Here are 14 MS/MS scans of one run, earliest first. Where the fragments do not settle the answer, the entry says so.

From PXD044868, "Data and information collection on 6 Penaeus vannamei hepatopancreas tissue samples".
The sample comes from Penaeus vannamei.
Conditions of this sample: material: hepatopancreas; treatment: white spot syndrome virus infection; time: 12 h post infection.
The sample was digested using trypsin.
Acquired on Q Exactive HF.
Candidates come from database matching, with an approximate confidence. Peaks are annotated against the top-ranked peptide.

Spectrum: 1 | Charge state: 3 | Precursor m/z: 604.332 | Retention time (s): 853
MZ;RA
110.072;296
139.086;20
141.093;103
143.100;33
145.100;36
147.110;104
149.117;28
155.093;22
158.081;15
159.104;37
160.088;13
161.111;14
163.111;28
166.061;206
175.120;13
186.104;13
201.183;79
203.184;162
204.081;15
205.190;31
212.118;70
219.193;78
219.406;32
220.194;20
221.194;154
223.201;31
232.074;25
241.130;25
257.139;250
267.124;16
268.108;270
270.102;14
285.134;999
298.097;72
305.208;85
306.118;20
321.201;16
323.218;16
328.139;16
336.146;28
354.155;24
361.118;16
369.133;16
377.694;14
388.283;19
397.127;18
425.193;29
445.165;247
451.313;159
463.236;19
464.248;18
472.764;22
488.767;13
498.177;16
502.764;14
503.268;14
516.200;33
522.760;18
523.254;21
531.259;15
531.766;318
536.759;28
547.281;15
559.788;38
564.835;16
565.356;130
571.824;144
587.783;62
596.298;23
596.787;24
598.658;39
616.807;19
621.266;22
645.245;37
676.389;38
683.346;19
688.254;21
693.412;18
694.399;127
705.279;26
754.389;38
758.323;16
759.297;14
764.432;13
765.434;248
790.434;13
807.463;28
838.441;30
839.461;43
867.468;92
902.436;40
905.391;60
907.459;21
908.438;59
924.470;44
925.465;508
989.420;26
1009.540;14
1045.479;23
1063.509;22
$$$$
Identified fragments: 451.31 (y1+ +K(+304.21)) | 693.41 (y3+ +NQ) | 807.46 (y4+ +N) | 472.76 (y5++ +H) | 683.35 (b6+) | 754.39 (b7+ +A) | 377.69 (b7++) | 867.47 (b8+ +L) | 502.76 (b9++ +H) | 559.79 (b10++ +N) | 616.81 (b11++ +N) | 676.39 (y3-NH3+) | 790.43 (y4-NH3+) | 464.25 (y5-NH3++) | 241.13 (b2-NH3+) | 598.66 (precursor-NH3+++) | 110.07 (Imm-H) | 503.27 (b9++ isotope)
Leading candidate: TRPQAEALHNNQK(+304.21) [0.85]; or other [0.15]
Formula: C69[13C]7H127N26[15N]O24 | Share of listed intensity explained: 13% | Bonds covered: 7 of 12

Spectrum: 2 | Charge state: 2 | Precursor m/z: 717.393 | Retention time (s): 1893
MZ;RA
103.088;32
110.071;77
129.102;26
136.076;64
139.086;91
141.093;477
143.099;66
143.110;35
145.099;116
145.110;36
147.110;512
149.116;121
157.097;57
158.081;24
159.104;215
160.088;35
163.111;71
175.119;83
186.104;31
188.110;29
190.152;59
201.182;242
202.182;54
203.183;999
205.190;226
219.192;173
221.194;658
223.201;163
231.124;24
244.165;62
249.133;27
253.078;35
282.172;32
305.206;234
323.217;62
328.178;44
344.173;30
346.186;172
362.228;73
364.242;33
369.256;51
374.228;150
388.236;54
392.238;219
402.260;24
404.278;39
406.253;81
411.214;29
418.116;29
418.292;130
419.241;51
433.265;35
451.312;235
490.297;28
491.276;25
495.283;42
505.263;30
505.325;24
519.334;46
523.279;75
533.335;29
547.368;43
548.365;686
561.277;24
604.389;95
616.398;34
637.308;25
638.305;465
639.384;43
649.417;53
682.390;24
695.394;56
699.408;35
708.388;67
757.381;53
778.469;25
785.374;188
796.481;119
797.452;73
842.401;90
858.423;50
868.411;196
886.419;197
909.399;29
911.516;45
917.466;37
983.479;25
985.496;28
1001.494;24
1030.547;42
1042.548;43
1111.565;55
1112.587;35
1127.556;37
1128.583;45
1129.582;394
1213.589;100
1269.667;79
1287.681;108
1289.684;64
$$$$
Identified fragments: 451.31 (y1+ +K(+304.21)) | 548.37 (y2+ +P) | 649.42 (y3+ +T) | 796.48 (y4+ +F) | 911.52 (y5+ +D) | 1042.55 (y6+ +M) | 392.24 (b1+ +(+304.21)-S) | 523.28 (b2+ +M) | 638.31 (b3+ +D) | 785.37 (b4+ +F) | 886.42 (b5+ +T) | 983.48 (b6+ +P) | 778.47 (y4-H2O+) | 505.26 (b2-H2O+) | 868.41 (b5-H2O+) | 364.24 (a1+) | 495.28 (a2+) | 757.38 (a4+) | 858.42 (a5+) | 708.39 (precursor-H2O++)
Leading candidate: (+304.21)-SMDFTPK(+304.21) [0.99]
Formula: C50[13C]14H104N14[15N]2O18S | Share of listed intensity explained: 26% | Bonds covered: 6 of 6

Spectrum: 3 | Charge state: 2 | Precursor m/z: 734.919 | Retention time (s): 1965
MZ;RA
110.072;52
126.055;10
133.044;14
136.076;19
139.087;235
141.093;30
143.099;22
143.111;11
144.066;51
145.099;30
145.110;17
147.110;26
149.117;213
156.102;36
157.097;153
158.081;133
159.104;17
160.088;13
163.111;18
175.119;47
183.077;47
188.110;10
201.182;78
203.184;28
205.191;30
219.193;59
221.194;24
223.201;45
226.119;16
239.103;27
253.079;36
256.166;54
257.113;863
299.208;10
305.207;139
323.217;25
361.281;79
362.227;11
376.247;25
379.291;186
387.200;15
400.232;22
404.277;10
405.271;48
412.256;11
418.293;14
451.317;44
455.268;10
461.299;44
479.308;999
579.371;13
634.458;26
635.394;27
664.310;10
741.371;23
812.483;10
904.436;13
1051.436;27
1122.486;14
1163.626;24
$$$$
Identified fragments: 451.32 (y1+ +K(+304.21)) | 376.25 (b1+ +(+304.21)-A) | 741.37 (b4+ +SYD) | 904.44 (b5+ +Y) | 136.08 (Imm-Y)
Leading candidate: (+304.21)-ASYDYLK(+304.21) at M+1 [0.50]; or other [0.50]

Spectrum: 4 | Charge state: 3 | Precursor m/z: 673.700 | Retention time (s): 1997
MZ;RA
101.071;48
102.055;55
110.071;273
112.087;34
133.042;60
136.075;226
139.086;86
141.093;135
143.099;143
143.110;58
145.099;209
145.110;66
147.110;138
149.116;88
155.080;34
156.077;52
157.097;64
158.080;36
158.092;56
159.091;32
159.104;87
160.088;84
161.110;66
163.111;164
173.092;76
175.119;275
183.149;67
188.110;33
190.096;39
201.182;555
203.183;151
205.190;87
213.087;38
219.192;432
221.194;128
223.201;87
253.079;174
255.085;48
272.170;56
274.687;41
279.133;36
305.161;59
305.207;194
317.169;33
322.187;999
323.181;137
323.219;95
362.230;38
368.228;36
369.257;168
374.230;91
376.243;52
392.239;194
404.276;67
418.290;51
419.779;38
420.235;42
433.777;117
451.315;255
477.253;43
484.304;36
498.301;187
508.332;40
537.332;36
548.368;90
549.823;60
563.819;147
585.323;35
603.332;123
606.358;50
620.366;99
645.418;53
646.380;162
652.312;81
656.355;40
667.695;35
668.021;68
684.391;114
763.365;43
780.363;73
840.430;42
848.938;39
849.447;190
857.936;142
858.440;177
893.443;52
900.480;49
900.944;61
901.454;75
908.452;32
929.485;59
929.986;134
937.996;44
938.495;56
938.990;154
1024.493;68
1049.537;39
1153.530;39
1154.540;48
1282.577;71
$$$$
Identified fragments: 175.12 (y1+ +R) | 322.19 (y2+ +F) | 652.31 (y5+ +SQD) | 780.36 (y6+ +Q) | 893.44 (y7+ +L) | 1024.49 (y8+ +M) | 1153.53 (y9+ +E) | 1282.58 (y10+ +E) | 369.26 (b1++ +(+304.21)-K(+304.21)) | 433.78 (b2++ +E) | 498.30 (b3++ +E) | 563.82 (b4++ +M) | 620.37 (b5++ +L) | 684.39 (b6++ +Q) | 849.45 (b9++ +SQD) | 158.09 (y1-NH3+) | 305.16 (y2-NH3+) | 667.70 (precursor-H2O+++) | 668.02 (precursor-NH3+++) | 101.07 (Imm-Q) | 102.06 (Imm-E) | 112.09 (Imm-R-NH3) | 1154.54 (y9+ isotope)
Leading candidate: (+304.21)-K(+304.21)EEMLQSQDFR [0.99]
Formula: C73[13C]14H143N23[15N]2O27S | Share of listed intensity explained: 29% | Bonds covered: 8 of 10 | Protein match: Putative alpha-actinin, sarcomeric isoform X2 (C7M84_004825, A0A423TJG5)

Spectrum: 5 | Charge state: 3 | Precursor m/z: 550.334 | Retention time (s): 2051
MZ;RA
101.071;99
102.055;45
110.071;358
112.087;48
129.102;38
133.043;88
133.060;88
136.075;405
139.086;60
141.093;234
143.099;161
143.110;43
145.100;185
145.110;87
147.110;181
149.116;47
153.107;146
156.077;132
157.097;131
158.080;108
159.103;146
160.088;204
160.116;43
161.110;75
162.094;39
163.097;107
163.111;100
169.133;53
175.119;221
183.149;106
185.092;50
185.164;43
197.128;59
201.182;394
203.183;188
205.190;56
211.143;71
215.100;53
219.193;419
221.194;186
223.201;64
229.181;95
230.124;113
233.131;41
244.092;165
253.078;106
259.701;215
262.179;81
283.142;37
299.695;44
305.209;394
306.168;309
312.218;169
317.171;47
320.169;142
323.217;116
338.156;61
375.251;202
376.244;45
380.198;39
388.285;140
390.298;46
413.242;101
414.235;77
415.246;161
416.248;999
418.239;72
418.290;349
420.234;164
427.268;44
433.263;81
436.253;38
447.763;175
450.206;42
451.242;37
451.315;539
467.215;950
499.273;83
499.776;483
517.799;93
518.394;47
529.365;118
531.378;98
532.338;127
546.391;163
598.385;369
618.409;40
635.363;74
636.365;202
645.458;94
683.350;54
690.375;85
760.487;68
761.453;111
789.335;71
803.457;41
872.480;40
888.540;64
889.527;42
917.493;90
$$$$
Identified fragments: 451.32 (y1+ +K(+304.21)) | 598.39 (y2+ +F) | 299.70 (y2++) | 761.45 (y3+ +Y) | 546.39 (b2+ +K(+304.21)L) | 645.46 (b3+ +V) | 760.49 (b4+ +D) | 888.54 (b5+ +Q) | 872.48 (y4-NH3+) | 529.37 (b2-NH3+) | 517.80 (b6-NH3++) | 518.39 (a2+) | 101.07 (Imm-Q) | 136.08 (Imm-Y)
Leading candidate: K(+304.21)LVDQYFK(+304.21) [0.75]; or other [0.25]

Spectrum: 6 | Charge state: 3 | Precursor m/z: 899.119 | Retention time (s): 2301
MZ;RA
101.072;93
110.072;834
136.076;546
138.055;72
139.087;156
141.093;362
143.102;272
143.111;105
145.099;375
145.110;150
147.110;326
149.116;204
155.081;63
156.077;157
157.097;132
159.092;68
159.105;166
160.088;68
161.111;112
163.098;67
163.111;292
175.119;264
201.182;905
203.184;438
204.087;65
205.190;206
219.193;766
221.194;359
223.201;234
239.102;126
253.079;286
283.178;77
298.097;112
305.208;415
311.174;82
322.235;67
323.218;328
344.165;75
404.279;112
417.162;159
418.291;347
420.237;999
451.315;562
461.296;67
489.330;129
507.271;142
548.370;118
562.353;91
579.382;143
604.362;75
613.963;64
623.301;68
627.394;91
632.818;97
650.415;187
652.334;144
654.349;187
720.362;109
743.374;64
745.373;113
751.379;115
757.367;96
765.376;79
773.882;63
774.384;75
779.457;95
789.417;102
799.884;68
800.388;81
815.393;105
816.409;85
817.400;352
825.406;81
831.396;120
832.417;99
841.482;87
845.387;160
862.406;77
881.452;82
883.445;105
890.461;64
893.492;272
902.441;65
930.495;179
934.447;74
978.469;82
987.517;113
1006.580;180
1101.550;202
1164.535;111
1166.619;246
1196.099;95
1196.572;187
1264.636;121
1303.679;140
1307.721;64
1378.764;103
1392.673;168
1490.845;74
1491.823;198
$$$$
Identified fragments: 451.32 (y1+ +K(+304.21)) | 579.38 (y2+ +Q) | 650.42 (y3+ +A) | 779.46 (y4+ +E) | 893.49 (y5+ +N) | 1006.58 (y6+ +I) | 1166.62 (y7+ +C(+57.02)) | 1303.68 (y8+ +H) | 652.33 (y8++) | 883.45 (y12++) | 420.24 (b1+ +(+304.21)-N(+0.98)) | 507.27 (b2+ +S) | 654.35 (b3+ +F) | 817.40 (b4+ +Y) | 930.50 (b5+ +I) | 987.52 (b6+ +G) | 1101.55 (b7+ +N) | 1264.64 (b8+ +Y) | 1392.67 (b9+ +Q) | 765.38 (b10++ +H) | 845.39 (b11++ +C(+57.02)) | 562.35 (y2-NH3+) | 800.39 (b4-NH3+) | 101.07 (Imm-Q) | 110.07 (Imm-H) | 136.08 (Imm-Y)
Leading candidate: (+304.21)-N(+0.98)SFYIGNYQHC(+57.02)INEAQK(+304.21) [0.99]
Formula: C105[13C]14H179N31[15N]2O36S | Share of listed intensity explained: 35% | Bonds covered: 16 of 16 | Protein match: Coatomer subunit epsilon (C7M84_001390, A0A423TTZ4)

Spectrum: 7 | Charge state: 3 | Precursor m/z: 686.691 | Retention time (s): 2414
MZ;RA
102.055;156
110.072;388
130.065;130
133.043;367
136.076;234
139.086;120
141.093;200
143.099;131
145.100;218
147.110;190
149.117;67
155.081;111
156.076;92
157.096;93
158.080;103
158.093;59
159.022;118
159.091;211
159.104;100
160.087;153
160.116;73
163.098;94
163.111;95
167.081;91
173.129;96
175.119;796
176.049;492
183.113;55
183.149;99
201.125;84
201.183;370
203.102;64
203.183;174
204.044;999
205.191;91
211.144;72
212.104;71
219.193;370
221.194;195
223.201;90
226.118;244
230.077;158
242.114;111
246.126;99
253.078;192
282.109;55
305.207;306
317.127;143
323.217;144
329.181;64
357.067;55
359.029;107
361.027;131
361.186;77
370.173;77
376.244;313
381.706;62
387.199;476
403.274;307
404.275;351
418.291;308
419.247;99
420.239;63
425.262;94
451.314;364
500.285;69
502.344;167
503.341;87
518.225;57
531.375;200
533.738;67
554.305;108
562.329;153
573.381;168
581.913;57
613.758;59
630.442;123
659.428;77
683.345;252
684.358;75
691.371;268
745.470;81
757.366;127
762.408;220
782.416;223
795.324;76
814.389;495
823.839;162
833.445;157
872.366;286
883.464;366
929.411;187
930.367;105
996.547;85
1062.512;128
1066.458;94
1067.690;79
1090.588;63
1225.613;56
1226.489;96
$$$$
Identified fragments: 175.12 (y1+ +R) | 425.26 (y3+ +LH) | 554.31 (y4+ +E) | 683.35 (y5+ +E) | 782.42 (y6+ +V) | 883.46 (y7+ +T) | 996.55 (y8+ +I) | 1225.61 (y10+ +NN(+0.98)) | 562.33 (b2+ +(+304.21)-AW) | 691.37 (b3+ +E) | 762.41 (b4+ +A) | 833.45 (b5+ +A) | 1062.51 (b7+ +NN(+0.98)) | 158.09 (y1-NH3+) | 102.06 (Imm-E) | 110.07 (Imm-H) | 159.09 (Imm-W)
Leading candidate: (+304.21)-AWEAANN(+0.98)ITVEELHR [0.60]; or (+304.21)-AWEAAN(+0.98)NITVEELHR [0.40]
The peaks do not settle the modification site.
Protein match: Septin (C7M84_019190, A0A3R7PEA4)

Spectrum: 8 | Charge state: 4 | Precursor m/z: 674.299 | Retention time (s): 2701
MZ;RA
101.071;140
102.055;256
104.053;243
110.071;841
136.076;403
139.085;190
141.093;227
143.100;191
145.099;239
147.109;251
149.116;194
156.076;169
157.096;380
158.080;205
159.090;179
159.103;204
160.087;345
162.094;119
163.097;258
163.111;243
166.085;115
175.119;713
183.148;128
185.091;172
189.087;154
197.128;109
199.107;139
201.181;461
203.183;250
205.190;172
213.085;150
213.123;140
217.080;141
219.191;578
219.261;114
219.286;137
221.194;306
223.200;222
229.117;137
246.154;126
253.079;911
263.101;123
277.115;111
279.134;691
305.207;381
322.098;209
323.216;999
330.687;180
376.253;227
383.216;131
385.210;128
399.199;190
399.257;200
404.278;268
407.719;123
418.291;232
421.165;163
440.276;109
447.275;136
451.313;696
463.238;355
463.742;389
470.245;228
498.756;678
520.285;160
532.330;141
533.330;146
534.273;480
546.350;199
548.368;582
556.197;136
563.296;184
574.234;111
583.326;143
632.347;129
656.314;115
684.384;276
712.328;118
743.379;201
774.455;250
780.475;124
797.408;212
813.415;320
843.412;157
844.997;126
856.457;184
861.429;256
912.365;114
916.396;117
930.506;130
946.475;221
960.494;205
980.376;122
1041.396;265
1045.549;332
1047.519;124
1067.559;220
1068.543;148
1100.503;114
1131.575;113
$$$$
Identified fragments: 175.12 (y1+ +R) | 246.15 (y2+ +A) | 383.22 (y3+ +H) | 470.25 (y4+ +S) | 583.33 (y5+ +L) | 684.38 (y6+ +T) | 813.42 (y7+ +E) | 960.49 (y8+ +F) | 712.33 (y12++) | 189.09 (b2+ +ST) | 556.20 (b5+ +DDH) | 912.37 (b8+ +LEN) | 1041.40 (b9+ +E) | 102.06 (Imm-E) | 104.05 (Imm-M) | 110.07 (Imm-H)
Leading candidate: STDDHLENEMVFDSNFETLSHAR [0.99]
Formula: C113H168N32O43S | Share of listed intensity explained: 17% | Bonds covered: 13 of 22

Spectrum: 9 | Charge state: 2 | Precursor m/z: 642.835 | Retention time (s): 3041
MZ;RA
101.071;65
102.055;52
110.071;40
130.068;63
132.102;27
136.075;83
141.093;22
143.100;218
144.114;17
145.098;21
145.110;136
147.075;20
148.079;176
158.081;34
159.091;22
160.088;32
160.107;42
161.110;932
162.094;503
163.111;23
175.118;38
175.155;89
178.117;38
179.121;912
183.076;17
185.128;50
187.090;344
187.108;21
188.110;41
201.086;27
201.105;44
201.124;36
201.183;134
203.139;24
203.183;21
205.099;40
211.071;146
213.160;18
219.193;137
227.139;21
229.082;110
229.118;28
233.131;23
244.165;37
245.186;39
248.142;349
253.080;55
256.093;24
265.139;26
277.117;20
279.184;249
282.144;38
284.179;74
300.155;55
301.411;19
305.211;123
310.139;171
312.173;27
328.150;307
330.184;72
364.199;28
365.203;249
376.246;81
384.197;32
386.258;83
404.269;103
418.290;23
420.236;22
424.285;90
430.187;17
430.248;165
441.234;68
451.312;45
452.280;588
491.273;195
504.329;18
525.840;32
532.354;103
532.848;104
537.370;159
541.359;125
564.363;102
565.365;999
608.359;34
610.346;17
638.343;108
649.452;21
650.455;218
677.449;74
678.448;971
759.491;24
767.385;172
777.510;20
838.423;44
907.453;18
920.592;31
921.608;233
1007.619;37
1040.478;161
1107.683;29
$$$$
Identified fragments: 132.10 (y1+ +L) | 245.19 (y2+ +L) | 376.25 (b1+ +(+304.21)-A) | 491.27 (b2+ +D) | 638.34 (b3+ +F) | 767.39 (b4+ +E) | 838.42 (b5+ +A) | 1040.48 (b7+ +SD) | 907.45 (b6-H2O+) | 610.35 (a3+) | 102.06 (Imm-E) | 305.21 (whole tag)
Leading candidate: (+304.21)-ADFEASDLL [0.80]; or other [0.20]

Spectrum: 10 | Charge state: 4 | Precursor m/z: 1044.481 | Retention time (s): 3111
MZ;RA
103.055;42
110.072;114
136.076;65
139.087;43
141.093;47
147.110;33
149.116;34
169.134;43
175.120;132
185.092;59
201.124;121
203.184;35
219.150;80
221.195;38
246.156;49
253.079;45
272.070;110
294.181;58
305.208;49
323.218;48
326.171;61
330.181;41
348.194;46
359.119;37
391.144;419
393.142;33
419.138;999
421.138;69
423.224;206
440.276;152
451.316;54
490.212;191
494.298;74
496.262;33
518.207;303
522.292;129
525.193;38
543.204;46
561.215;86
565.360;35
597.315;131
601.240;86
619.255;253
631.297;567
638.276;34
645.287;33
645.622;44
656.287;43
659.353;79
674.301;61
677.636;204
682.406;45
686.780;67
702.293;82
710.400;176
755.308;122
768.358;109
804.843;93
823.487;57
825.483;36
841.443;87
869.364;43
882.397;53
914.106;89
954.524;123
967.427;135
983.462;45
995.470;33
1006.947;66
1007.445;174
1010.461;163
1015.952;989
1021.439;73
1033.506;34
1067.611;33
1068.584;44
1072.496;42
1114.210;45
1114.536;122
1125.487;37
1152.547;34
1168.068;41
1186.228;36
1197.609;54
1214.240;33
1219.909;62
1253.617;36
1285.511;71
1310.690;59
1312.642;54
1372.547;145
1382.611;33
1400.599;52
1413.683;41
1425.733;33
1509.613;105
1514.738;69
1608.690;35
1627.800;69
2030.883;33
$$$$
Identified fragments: -
Leading candidate: no confident match

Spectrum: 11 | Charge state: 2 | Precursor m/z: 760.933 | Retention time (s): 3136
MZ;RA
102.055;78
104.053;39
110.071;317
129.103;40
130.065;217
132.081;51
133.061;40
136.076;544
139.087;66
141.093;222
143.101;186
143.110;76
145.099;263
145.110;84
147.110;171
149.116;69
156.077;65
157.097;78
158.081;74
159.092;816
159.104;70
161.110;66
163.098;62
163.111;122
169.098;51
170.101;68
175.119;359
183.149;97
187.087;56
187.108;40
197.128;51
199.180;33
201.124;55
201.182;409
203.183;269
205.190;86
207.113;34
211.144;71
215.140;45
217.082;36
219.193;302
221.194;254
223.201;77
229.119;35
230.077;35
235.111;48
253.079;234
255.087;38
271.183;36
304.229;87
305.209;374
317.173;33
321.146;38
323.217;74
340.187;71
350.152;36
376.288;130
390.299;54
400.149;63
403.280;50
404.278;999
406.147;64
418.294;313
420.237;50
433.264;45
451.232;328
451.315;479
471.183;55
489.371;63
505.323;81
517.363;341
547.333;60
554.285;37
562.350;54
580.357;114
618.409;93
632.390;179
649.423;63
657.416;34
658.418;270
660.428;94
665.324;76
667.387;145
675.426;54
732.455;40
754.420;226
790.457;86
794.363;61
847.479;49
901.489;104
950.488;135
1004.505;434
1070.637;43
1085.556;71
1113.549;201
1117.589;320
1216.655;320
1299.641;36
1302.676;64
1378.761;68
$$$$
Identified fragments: 175.12 (y1+ +R) | 451.23 (y3+ +FE) | 665.32 (y5+ +VD) | 794.36 (y6+ +E) | 1004.51 (y8+ +PI) | 1117.59 (y9+ +L) | 404.28 (b1+ +(+304.21)-V) | 517.36 (b2+ +L) | 1070.64 (b7+) | 376.29 (a1+) | 489.37 (a2+) | 340.19 (internal PIE) | 554.29 (internal PIEVD) | 102.06 (Imm-E)
Leading candidate: (+304.21)-VLPIEVDFER [0.99]
Formula: C63[13C]7H113N16[15N]O20 | Share of listed intensity explained: 24% | Bonds covered: 6 of 9

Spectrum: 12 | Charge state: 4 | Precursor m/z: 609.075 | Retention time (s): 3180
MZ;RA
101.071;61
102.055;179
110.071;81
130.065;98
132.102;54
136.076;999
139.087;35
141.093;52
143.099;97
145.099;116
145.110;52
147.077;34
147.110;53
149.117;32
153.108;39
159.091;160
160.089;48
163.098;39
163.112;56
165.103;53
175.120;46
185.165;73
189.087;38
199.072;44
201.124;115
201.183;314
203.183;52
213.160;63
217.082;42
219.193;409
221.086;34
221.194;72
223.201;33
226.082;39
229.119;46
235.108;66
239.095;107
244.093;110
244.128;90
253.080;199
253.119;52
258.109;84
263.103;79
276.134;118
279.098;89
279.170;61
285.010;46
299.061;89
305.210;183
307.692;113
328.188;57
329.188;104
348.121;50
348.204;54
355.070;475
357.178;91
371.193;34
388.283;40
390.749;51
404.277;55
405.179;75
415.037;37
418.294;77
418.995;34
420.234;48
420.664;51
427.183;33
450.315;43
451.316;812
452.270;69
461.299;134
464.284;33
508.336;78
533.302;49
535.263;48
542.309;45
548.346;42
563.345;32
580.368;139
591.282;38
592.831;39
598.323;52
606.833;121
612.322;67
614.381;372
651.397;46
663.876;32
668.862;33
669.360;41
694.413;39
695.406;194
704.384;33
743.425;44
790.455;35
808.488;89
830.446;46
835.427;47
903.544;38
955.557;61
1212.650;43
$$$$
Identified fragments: 451.32 (y1+ +K(+304.21)) | 614.38 (y2+ +Y) | 307.69 (y2++) | 743.43 (y3+ +E) | 830.45 (y4+ +S) | 580.37 (b2+ +FK(+304.21)) | 695.41 (b3+ +D) | 348.20 (b3++) | 808.49 (b4+ +I) | 955.56 (b5+ +F) | 542.31 (b6++ +Q) | 1212.65 (b7+ +E) | 606.83 (b7++) | 563.35 (b2-NH3+) | 533.30 (b6-H2O++) | 598.32 (b7-NH3++) | 371.19 (internal QEI) | 101.07 (Imm-Q) | 102.06 (Imm-E) | 136.08 (Imm-Y) | 305.21 (whole tag)
Leading candidate: FK(+304.21)DIFQEIYDSEYK(+304.21) [0.99]
Formula: C100[13C]14H169N23[15N]2O33 | Share of listed intensity explained: 39% | Bonds covered: 10 of 13 | Protein match: isocitrate dehydrogenase (NADP(+)) (C7M84_010014, A0A3R7M382)

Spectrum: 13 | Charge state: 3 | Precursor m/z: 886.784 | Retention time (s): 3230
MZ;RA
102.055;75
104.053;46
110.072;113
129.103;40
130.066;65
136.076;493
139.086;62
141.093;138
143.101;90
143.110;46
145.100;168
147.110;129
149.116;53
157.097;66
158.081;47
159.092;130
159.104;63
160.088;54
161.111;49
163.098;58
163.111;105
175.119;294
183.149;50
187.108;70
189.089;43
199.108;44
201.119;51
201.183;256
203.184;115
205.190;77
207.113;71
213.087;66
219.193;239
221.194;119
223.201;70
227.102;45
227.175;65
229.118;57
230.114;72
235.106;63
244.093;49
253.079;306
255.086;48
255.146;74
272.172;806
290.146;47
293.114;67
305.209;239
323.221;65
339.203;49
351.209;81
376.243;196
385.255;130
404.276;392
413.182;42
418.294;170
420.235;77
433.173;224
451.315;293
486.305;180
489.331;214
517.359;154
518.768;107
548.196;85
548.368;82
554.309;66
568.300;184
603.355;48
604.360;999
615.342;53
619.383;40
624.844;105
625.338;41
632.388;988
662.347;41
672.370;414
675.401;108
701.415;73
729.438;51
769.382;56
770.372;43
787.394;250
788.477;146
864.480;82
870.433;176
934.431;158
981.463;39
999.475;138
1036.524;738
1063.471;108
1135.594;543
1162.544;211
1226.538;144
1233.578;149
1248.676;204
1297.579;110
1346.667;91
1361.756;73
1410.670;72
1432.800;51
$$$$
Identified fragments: 175.12 (y1+ +R) | 272.17 (y2+ +P) | 385.26 (y3+ +I) | 486.31 (y4+ +T) | 615.34 (y5+ +E) | 672.37 (y6+ +G) | 787.39 (y7+ +N(+0.98)) | 934.43 (y8+ +M(+15.99)) | 1063.47 (y9+ +E) | 1226.54 (y10+ +Y) | 1297.58 (y11+ +A) | 1410.67 (y12+ +L) | 489.33 (b2+ +(+304.21)-AL) | 604.36 (b3+ +D) | 701.42 (b4+ +P) | 864.48 (b5+ +Y) | 1036.52 (b7+ +GD) | 1135.59 (b8+ +V) | 1248.68 (b9+ +I) | 1361.76 (b10+ +L) | 1432.80 (b11+ +A) | 255.15 (y2-NH3+) | 769.38 (y7-H2O+) | 770.37 (y7-NH3+) | 870.43 (y8-CH4SO+) | 999.48 (y9-CH4SO+) | 1162.54 (y10-CH4SO+) | 1233.58 (y11-CH4SO+) | 1346.67 (y12-CH4SO+) | 207.11 (internal AY-CO) | 213.09 (internal DP) | 227.18 (internal IL) | 229.12 (internal LD) | 235.11 (internal AY) | 293.11 (internal YE) | 433.17 (internal DPYG) | 102.06 (Imm-E) | 104.05 (Imm-M) | 136.08 (Imm-Y)
Leading candidate: (+304.21)-ALDPYGDVILAYEM(+15.99)N(+0.98)GETIPR [0.99]
Formula: C111[13C]7H184N27[15N]O39S | Share of listed intensity explained: 53% | Bonds covered: 18 of 20 | Protein match: sulfite oxidase (C7M84_000207, A0A3R7MFE6)

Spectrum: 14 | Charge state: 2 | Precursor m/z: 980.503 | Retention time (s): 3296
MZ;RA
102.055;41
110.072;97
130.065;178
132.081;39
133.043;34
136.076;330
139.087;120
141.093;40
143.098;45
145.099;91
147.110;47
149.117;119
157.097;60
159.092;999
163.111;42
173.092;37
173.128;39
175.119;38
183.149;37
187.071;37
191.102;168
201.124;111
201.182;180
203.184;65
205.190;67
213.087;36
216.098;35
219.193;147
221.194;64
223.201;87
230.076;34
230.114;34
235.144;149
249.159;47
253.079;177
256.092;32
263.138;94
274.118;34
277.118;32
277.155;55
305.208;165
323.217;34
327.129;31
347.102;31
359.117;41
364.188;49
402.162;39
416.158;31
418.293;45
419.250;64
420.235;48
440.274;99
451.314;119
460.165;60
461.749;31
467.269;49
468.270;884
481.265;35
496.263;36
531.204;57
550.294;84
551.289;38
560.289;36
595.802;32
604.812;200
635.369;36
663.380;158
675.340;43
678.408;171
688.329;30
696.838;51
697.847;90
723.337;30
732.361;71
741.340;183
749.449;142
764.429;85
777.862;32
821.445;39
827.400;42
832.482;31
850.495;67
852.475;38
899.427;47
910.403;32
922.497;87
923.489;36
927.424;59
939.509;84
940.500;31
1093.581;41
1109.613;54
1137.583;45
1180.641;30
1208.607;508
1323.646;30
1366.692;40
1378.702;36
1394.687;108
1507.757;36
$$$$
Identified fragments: 191.10 (y2+ +TA) | 468.27 (b1+ +(+304.21)-Y) | 678.41 (b3+ +PI) | 749.45 (b4+ +A) | 850.50 (b5+ +T) | 1093.58 (b7+ +EN) | 1208.61 (b8+ +D) | 1394.69 (b9+ +W) | 1507.76 (b10+ +I) | 173.09 (y2-H2O+) | 832.48 (b5-H2O+) | 440.27 (a1+) | 1366.69 (a9+) | 359.12 (internal END) | 364.19 (internal YVT) | 416.16 (internal NDW) | 460.17 (internal TEND) | 102.06 (Imm-E) | 136.08 (Imm-Y) | 159.09 (Imm-W)
Leading candidate: (+304.21)-YPIATENDWIYVTA [0.99]
Formula: C85[13C]7H134N19[15N]O27 | Share of listed intensity explained: 43% | Bonds covered: 9 of 13 | Protein match: Chitin-binding type-4 domain-containing protein (C7M84_002279, A0A3R7QUR6)